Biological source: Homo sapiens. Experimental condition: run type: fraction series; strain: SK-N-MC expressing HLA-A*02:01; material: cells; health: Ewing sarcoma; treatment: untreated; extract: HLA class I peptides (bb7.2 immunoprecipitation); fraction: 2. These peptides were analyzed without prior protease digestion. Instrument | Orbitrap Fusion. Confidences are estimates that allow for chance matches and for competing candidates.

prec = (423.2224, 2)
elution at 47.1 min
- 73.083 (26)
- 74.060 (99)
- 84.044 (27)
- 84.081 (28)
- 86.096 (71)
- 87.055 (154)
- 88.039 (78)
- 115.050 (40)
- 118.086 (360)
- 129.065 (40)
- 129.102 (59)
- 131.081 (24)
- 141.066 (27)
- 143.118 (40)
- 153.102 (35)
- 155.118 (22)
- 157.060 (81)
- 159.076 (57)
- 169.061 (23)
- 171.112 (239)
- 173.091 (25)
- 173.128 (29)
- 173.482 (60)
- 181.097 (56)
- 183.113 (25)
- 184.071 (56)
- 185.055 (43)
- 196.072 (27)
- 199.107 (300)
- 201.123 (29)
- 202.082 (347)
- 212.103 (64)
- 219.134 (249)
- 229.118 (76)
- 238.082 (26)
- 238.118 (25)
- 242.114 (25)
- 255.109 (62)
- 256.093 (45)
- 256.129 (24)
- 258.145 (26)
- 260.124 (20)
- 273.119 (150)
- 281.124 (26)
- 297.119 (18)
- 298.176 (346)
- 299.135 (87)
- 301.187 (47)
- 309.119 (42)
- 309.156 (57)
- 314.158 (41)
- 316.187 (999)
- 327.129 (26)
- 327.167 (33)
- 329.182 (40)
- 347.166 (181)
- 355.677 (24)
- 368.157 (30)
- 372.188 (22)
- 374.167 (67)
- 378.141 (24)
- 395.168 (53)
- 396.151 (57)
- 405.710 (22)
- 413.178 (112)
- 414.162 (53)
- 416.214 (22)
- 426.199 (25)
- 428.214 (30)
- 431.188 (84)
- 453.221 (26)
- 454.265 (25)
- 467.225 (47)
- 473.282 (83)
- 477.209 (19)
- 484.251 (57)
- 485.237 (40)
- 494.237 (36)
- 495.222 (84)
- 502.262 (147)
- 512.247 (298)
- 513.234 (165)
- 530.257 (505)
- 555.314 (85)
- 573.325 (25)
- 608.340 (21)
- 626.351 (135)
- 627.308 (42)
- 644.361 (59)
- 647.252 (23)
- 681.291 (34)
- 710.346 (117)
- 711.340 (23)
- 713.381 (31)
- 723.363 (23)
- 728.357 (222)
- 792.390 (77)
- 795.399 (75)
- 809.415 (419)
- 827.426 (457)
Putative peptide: NSATGVPTV
Estimated confidence: very strong
Precursor mass error: +1.4 ppm
Matched intensity: 64%
Cleavages seen: 7 of 8
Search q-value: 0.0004
Matched peaks:
Imm-T: 74.060
a1: 87.055
y1: 118.086
int(SA-CO): 131.081
int(SA-H2O): 141.066
int(SA): 159.076
int(PT-CO): 171.112
int(AT): 173.091
int(PT-H2O): 181.097
b2-H2O: 184.071
b2-NH3: 185.055
int(PT): 199.107
y2-H2O: 201.123
b2: 202.082
y2: 219.134
int(SAT-H2O): 242.114
b3-H2O: 255.109
b3-NH3: 256.093
int(TGV): 258.145
int(SAT): 260.124
b3: 273.119
y3-H2O: 298.176
y3: 316.187
int(ATGV): 329.182
b4: 374.167
b5-H2O: 413.178
b5-NH3: 414.162
b5: 431.188
y5-H2O: 454.265
a6: 502.262
b6-H2O: 512.247
b6-NH3: 513.234
b6: 530.257
y6-H2O: 555.314
y6: 573.325
y7-H2O: 626.351
b7: 627.308
y7: 644.361
b8-H2O: 710.346
y8-H2O: 713.381
b8: 728.357